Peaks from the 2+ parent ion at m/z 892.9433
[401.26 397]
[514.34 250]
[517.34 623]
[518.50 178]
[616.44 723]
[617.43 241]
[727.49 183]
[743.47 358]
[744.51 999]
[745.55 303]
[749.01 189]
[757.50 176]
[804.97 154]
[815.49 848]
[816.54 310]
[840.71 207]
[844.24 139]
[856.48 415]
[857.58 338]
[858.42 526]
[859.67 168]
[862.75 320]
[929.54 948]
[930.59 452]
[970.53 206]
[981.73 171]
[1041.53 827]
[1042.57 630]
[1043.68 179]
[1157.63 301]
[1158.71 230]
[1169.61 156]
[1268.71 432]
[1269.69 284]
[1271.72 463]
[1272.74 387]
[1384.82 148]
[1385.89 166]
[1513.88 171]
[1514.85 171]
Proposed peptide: [Carbamidomethyl]-DVEINDLNAQVNDLR
Probability: 60%
Other contenders: D[Carbamidomethyl]VEINDLNAQVNDLR (10%); other (30%)
Neutral mass: 1783.872 Da
Annotated peaks (first sequence):
  401.26 b3
  514.34 b4
  517.34 y4
  518.50 y4 M+1
  616.44 y5
  617.43 y5 M+1
  727.49 y6-NH3
  743.47 b6
  744.51 y6
  745.55 y6 M+1
  757.50 y13++
  815.49 y7
  816.54 y7 M+1
  856.48 b7
  929.54 y8
  930.59 y8 M+1
  970.53 b8
  1041.53 b9
  1157.63 y10
  1158.71 y10 M+1
  1169.61 b10
  1268.71 b11
  1269.69 b11 M+1
  1271.72 y11
  1272.74 y11 M+1
  1384.82 y12
  1513.88 y13
  1514.85 y13 M+1

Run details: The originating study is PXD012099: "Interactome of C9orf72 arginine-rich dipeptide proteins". The specimen is from Drosophila melanogaster. Recorded for this sample: material: brain (adult neurons); genotype: elavGS-driven polyPR (90-100 repeats) with GSTAP tag; treatment: bait: polyPR; extract: tandem affinity purification (GSTAP). Protease: trypsin. Acquisition: CID on LTQ Orbitrap Velos. Expect fragment mass errors of up to 0.5 m/z.